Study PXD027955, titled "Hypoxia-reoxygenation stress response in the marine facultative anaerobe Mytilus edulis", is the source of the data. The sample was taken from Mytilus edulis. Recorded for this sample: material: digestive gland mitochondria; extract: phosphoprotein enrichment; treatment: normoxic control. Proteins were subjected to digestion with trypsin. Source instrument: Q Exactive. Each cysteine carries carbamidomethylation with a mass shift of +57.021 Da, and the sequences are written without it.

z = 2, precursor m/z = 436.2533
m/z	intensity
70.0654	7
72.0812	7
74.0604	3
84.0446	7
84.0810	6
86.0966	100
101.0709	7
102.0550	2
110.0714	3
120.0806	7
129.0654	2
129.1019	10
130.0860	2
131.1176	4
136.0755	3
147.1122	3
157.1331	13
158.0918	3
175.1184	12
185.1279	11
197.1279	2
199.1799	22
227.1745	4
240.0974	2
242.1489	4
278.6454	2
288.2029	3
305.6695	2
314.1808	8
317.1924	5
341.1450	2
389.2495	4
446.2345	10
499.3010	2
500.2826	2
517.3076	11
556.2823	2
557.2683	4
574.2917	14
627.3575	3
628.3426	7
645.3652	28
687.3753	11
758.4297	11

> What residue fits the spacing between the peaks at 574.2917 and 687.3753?
A gap of 113.0836 fits leucine or isoleucine (L/I), residue mass 113.0841.

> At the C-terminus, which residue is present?
R, arginine.

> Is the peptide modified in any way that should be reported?
No reportable modification.

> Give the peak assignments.
imm(L/I) = 86.10; y5+ = 574.29; a2+ = 157.13; y1+ = 175.12; b2+ = 185.13; y6+ = 687.38; y4+ = 446.23; imm(Q) = 101.07; imm(E-H2O) = 84.04; y3+ = 317.19; internal LQ = 242.15; y5-NH3+ = 557.27; y1-NH3+ = 158.09; imm(E) = 102.06; y5-H2O++ = 278.65; y5-H2O+ = 556.28

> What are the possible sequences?
  LALQEAAR - 99%

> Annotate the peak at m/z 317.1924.
m/z 317.1924 is due to y3+, that is, the last 3 residues (AAR), charge 1+.

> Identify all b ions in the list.
b2.

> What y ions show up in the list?
y1, y3, y4, y5 and y6.

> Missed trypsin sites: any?
No missed cleavages.